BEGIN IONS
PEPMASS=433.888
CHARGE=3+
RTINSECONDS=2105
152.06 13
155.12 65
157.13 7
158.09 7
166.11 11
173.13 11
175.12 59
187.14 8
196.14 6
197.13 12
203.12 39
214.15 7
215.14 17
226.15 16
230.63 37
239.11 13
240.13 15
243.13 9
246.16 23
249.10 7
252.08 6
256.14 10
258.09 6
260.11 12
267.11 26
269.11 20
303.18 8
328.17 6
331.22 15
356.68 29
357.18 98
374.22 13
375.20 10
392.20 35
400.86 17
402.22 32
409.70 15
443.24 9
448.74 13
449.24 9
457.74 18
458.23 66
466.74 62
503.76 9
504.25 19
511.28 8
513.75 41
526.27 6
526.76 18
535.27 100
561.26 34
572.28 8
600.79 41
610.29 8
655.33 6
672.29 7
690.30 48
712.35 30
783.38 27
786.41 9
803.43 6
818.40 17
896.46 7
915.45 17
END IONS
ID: VMHETLEERR (very strong, 99%)
Modified residues: none; Explained intensity: 57%; Backbone bonds with an ion: 7 of 9; Source protein: Rhamnosyl transferase (SPO3503, Q5LMR0); Location: 19-28; Residues whose order the peaks leave open: T5-E7
Peak assignments:
158.09	y1-NH3
166.11	y2^2
175.12	y1
187.14	TL-CO internal
197.13	TL-H2O internal
203.12	a2
215.14	TL internal
230.63	y3^2
239.11	HE-CO internal
243.13	LE internal
249.10	HE-H2O internal
267.11	HE internal
269.11	MH internal
331.22	y2
357.18	y8^3
400.86	y9^3
402.22	y6^2
443.24	y3-NH3
457.74	y7-H2O^2
458.23	y7-NH3^2
466.74	y7^2
526.27	y8-H2O^2
526.76	y8-NH3^2
535.27	y8^2
572.28	y4-NH3
600.79	y9^2
786.41	y6-NH3
803.43	y6
915.45	y7-NH3
Another precursor seems to contribute: GSLEPKEGEEAR (3+), giving y2 246.16, y3 375.20, y5 561.26, y6 690.30, y7 818.40

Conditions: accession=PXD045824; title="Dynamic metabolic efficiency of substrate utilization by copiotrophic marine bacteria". The study's record names Alteromonas macleodii and Ruegeria pomeroyi DSS-3. The sample: strain: DSS-3; material: cells; medium: glucose + acetate. The peptides result from digestion with trypsin. Instrument used: Orbitrap Fusion.